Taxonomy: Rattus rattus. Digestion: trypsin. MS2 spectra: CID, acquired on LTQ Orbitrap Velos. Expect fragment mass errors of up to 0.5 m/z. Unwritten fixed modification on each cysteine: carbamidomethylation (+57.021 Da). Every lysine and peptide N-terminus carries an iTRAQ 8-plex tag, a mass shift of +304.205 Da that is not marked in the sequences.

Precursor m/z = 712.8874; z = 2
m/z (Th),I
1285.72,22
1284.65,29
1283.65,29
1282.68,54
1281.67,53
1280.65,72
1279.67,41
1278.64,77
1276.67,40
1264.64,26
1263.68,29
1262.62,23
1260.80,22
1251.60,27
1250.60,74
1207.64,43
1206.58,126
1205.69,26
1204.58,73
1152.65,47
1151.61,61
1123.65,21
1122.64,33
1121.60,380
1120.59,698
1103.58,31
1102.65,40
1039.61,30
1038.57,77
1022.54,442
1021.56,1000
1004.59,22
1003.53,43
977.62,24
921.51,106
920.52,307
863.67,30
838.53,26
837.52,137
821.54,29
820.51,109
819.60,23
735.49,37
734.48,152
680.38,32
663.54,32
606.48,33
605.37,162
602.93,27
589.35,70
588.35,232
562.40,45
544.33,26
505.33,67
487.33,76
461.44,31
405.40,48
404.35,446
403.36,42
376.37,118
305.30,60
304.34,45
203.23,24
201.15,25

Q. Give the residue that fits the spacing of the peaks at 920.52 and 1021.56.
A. The observed gap, 101.04, agrees with the residue mass of threonine (T), 101.05.

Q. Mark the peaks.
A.
a1: 376.37
b1: 404.35
b1 M+1: 405.40
b2-18: 487.33
b2: 505.33
b3-18: 544.33
b3: 562.40
y4-17: 588.35
y4-17 M+1: 589.35
y4: 605.37
y4 M+1: 606.48
y5: 734.48
y5 M+1: 735.49
b5: 820.51
b5 M+1: 821.54
y7: 920.52
y7 M+1: 921.51
y8-18: 1003.53
y8: 1021.56
y8 M+1: 1022.54
b6: 1038.57
b6 M+1: 1039.61
b7: 1151.61
b7 M+1: 1152.65
b8: 1250.60
b8 M+1: 1251.60

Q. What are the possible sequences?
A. VTGEEW[+31.9898]LVR
Confidence in the match: 0.90
Next best: -

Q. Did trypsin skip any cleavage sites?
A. Count: 0.

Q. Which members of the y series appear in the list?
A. y4, y5, y7 and y8.